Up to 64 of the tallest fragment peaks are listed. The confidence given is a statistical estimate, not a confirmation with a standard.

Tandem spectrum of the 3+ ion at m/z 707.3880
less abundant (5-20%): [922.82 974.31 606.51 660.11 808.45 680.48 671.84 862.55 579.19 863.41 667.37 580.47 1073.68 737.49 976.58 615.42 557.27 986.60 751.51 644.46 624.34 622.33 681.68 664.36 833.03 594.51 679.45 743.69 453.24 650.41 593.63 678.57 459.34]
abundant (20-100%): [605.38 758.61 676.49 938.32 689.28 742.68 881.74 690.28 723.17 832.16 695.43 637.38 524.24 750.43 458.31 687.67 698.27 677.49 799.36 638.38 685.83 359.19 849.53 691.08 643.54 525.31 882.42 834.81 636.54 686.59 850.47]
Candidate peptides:
* (-17.03)-QLLDALLVHSANDAAFVLAR - 0.99
Elemental formula: C96H154N26O28 | Calculated monoisotopic mass: 2119.1426 Da | Precursor mass error: -0.2 ppm | Matched intensity: 60% | Backbone bonds with an ion: 15 of 19 | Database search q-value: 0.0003
Annotation: y3 (359.19), b4 (453.24), y4 (458.31), y4 M+1 (459.34), b5 or y10 2+ (524.24), y5 (605.38), y5 M+1 (606.51), y12 2+ (636.54), b6 (637.38), y6 (676.49), y6 M+1 (677.49), y13 2+ (685.83), b13 2+ (687.67), b14 2+ (723.17), y14 2+ (742.68), b7 (750.43), b7 M+1 (751.51), b15 2+ (758.61), y15 2+ (799.36), b16 2+ (832.16), y16 2+ (834.81), b8 (849.53), y8 (862.55), b17 2+ (881.74), b18 2+ (938.32), y9 (976.58), b9 (986.60), b10 (1073.68)

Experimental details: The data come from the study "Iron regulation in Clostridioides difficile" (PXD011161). Sampled organism(s): Clostridioides difficile 050-P50-2011. Sample conditions: material: cells (cytoplasmic proteome); genotype: wild type; treatment: high iron; dose: 15 µM iron; time: exponential growth phase; medium: Clostridium difficile minimal medium (CDMM). Protease used: trypsin. Mass spectrometer: LTQ Orbitrap Elite. Fragmentation method: CID. Fragment m/z values are accurate only to about 0.5.